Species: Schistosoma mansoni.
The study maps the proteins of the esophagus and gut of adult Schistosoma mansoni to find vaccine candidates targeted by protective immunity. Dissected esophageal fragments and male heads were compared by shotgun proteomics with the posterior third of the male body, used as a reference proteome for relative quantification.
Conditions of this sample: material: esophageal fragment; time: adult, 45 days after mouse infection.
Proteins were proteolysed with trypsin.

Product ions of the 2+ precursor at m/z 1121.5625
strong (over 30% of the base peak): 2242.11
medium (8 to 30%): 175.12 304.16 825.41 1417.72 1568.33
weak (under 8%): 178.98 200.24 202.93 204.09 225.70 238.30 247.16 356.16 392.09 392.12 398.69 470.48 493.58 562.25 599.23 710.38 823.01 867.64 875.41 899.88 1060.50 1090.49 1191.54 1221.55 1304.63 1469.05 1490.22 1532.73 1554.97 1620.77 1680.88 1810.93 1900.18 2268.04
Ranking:
1. [Gln->pyro-Glu]-QLTDRIDLLTSQLAEEEER | 99%
Mass error: -0.9 ppm
Bond coverage: 9 of 18
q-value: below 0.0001
Stretches of unproven order: Q1-I6, S11-Q12, L13-E15
Labelled peaks: 175.12 = y1, 304.16 = y2, 562.25 = y4, 710.38 = b6, 825.41 = b7, 875.41 = y7, 1090.49 = y9, 1191.54 = y10, 1304.63 = y11, 1417.72 = y12, 1532.73 = y13, 1680.88 = b15, 2242.11 = p